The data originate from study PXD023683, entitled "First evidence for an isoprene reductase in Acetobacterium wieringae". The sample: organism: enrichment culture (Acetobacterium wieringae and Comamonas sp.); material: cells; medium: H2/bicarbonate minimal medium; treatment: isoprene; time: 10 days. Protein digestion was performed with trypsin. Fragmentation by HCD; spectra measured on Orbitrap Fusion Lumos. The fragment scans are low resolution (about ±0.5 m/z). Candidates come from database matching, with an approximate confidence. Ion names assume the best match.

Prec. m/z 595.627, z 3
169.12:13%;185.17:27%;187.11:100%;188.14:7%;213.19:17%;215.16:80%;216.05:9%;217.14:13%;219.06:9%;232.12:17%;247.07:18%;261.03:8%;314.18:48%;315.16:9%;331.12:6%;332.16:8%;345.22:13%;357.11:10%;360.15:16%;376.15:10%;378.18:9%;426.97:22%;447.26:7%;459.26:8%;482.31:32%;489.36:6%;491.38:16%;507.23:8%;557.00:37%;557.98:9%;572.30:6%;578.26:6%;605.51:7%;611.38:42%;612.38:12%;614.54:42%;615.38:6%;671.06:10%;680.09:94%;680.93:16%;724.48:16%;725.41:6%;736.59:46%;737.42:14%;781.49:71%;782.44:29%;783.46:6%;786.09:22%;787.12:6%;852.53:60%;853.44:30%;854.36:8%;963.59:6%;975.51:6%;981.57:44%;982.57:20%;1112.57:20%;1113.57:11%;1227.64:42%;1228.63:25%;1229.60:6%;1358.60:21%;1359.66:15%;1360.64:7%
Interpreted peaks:
187.11	a2
215.16	b2
232.12	y2
314.18	b3
345.22	y3
426.97	y8++
482.31	y4
491.38	y9++ or y13+++
557.00	y10++
605.51	y11-H2O++
611.38	y5
612.38	y5 M+1
614.54	y11++
671.06	y12-H2O++
680.09	y12++
724.48	y6
725.41	y6 M+1
736.59	y13++
781.49	y7
782.44	y7 M+1
786.09	y14++
852.53	y8
853.44	y8 M+1
963.59	y9-H2O
981.57	y9
982.57	y9 M+1
1112.57	y10
1113.57	y10 M+1
1227.64	y11
1228.63	y11 M+1
1358.60	y12
1359.66	y12 M+1
Proposed peptide: DVVIMDMEAGIEHLGR, firm, 99%
Mods: none; Theoretical neutral mass: 1783.8597 Da; Bond coverage: 13 of 15; Order not shown by the fragments: D1-V2, G15-R16